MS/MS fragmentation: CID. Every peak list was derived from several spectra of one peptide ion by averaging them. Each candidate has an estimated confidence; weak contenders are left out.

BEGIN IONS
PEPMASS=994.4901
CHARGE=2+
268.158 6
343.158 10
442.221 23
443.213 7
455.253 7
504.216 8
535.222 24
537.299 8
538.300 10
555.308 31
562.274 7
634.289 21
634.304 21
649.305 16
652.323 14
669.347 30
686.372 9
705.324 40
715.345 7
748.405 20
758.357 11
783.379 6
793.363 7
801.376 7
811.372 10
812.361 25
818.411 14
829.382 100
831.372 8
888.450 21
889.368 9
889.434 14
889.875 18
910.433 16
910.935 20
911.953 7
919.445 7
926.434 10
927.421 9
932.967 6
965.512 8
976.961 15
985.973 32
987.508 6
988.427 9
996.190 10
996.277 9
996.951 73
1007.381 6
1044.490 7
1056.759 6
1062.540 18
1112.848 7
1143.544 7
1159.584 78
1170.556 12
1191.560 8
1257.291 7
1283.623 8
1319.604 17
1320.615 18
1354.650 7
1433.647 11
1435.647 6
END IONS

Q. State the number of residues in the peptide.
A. The peptide is 18 residues long.

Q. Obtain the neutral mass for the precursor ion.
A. (m/z − 1.00728) × 2 = 1986.966 Da.

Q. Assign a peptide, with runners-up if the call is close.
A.
1. PAVSSLNC[Carbamidomethyl]PPFLAVEAC[Carbamidomethyl]R | 99%

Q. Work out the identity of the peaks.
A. 268.16 = b3; 442.22 = b5; 455.25 = internal PPFL; 535.22 = y4; 537.30 = b6-H2O; 555.31 = b6; 634.30 = y5; 652.32 = b7-NH3; 669.35 = b7; 705.32 = y6; 801.38 = y7-NH3; 811.37 = b8-H2O; 812.36 = b8-NH3; 818.41 = y7; 829.38 = b8; 910.43 = y16++; 910.94 = y16++ isotope; 926.43 = b9; 985.97 = precursor-NH3++; 1044.49 = y9-H2O; 1062.54 = y9; 1159.58 = y10; 1170.56 = b11; 1283.62 = b12; 1319.60 = y11; 1320.62 = y11 isotope; 1354.65 = b13; 1433.65 = y12

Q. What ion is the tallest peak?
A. The annotation at m/z 829.382 is b8, which stands for the first 8 residues (PAVSSLNC), charge 1+.